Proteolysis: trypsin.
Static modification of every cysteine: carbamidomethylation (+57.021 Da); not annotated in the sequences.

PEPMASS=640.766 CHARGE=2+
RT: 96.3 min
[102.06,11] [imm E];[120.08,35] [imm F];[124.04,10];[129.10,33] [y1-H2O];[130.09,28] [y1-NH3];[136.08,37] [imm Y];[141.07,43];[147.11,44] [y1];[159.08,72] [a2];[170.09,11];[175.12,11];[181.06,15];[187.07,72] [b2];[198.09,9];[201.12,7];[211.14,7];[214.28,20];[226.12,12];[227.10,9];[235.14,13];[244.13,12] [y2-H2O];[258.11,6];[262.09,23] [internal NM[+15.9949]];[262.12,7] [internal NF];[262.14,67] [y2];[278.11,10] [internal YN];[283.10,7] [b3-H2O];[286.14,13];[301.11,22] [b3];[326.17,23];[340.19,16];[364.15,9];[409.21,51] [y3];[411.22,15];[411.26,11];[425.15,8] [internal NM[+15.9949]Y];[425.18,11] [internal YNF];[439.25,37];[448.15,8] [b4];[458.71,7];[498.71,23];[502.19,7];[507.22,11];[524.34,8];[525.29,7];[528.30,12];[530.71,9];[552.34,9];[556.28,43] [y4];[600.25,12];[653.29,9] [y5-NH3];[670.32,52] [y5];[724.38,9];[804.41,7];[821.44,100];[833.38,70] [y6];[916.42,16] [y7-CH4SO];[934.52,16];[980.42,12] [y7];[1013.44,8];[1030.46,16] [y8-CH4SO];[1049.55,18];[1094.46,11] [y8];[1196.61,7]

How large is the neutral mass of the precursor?
The expression (m/z − 1.00728) × 2 evaluates to 1279.517 Da.

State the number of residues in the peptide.
10 amino acid residues.

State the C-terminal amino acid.
Lysine, symbol K.

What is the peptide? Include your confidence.
GENM[+15.9949]YNFFDK [firm]
Looks chimeric with: GEVYSSTFDLPAQNHVR [z=3] - 175.12 is y1, 286.14 is b3, 525.29 is y4, 724.38 is y6, 821.44 is y7, 934.52 is y8, 1049.55 is y9, 1196.61 is y10